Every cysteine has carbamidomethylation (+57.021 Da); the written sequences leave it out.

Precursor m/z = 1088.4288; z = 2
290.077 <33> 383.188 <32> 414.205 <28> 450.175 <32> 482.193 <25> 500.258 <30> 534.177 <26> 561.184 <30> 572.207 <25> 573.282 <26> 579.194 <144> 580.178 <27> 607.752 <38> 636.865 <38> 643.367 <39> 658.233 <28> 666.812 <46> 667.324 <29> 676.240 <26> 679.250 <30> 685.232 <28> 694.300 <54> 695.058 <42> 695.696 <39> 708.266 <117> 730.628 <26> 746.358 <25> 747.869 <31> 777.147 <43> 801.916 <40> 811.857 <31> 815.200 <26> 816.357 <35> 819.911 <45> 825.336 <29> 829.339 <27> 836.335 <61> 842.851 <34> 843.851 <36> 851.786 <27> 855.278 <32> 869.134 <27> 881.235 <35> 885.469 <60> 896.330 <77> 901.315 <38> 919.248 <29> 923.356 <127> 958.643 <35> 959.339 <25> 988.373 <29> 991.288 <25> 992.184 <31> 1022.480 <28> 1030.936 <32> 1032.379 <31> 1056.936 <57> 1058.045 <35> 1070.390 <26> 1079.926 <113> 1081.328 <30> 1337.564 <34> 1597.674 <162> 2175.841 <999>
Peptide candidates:
1. MACESPYGPIM[Oxidation]SQEECDR (prob. 99%)
Monoisotopic mass: 2174.8377 Da
Error: +2.5 ppm
Protein match: Carboxypeptidase Y (cpy1, O13849)
Protein's organism: Schizosaccharomyces pombe
Order not shown by the fragments: M1-E4, P9-I10, C16-R18
Explained peaks:
ion	m/z
y3	450.175
b5-H2O	561.184
b5	579.194
b6-H2O	658.233
b6	676.240
y5	708.266
y6	836.335
y14++	842.851
b8	896.330
y7	923.356
y8	1070.390
precursor-NH3++	1079.926
y11	1337.564
y13	1597.674
precursor	2175.841

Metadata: The analysed material came from Schizosaccharomyces pombe 927. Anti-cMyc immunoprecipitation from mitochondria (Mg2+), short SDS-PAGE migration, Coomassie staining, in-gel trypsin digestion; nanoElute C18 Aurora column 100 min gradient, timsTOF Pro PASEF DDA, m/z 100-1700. The proteins were cleaved with trypsin. The spectra were recorded on timsTOF Pro.